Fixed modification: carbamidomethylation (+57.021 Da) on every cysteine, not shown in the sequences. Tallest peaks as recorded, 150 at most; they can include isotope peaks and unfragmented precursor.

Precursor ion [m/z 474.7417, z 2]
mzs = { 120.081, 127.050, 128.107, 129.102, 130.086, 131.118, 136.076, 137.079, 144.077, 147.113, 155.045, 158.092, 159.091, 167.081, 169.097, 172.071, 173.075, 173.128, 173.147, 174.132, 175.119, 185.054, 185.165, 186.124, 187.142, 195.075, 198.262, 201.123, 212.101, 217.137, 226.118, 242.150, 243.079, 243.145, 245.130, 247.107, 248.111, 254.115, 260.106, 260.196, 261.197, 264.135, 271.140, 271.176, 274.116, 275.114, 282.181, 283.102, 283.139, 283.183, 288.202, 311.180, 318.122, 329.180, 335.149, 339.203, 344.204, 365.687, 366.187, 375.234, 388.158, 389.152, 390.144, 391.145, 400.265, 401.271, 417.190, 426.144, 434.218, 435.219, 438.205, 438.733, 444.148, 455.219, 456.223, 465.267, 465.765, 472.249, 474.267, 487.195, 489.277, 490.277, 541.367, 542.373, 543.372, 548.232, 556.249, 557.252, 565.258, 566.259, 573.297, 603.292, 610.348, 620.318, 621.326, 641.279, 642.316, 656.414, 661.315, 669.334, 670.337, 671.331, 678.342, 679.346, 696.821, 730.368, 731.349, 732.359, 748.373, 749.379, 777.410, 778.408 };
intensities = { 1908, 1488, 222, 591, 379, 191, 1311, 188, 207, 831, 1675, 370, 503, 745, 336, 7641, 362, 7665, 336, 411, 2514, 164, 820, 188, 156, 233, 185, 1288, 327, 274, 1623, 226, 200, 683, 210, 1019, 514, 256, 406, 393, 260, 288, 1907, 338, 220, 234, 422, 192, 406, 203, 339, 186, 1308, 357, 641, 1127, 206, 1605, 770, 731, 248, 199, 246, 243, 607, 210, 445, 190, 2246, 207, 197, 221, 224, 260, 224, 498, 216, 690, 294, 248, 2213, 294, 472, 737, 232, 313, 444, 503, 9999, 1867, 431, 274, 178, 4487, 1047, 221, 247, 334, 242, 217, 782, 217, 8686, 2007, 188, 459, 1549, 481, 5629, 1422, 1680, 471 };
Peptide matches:
  GNVIMVCR | secure
Formula: C38H69N13O11S2
Theoretical neutral mass: 947.4681 Da
Matched intensity: 44%
Bond coverage: 6 of 7
Cleavage: one end was not made by the enzyme
Residues the ladder does not order: G1-N2
Peak identities: a2 144.077, b2-NH3 155.045, y1-NH3 158.092, b2 172.071, b2+i 173.075, y1 175.119, int. IM-CO 217.137, a3 243.145, int. IM 245.130, b3-NH3 254.115, int. VC 260.106, b3 271.140, y2-NH3 318.122, y2 335.149, int. MVC 391.145, y3-NH3 417.190, y3 434.218, y3+i 435.219, y4-NH3 548.232, y4 565.258, y4+i 566.259, y5-NH3 661.315, y5 678.342, y5+i 679.346, y6 777.410, y6+i 778.408

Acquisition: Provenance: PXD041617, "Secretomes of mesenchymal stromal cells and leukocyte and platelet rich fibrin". The origin of the sample is Homo sapiens. Experimental condition: material: L-PRF conditioned medium; extract: conditioned medium, 3 kDa ultrafiltration. The digestion used trypsin. MS/MS on LTQ Orbitrap Elite, fragmentation by HCD.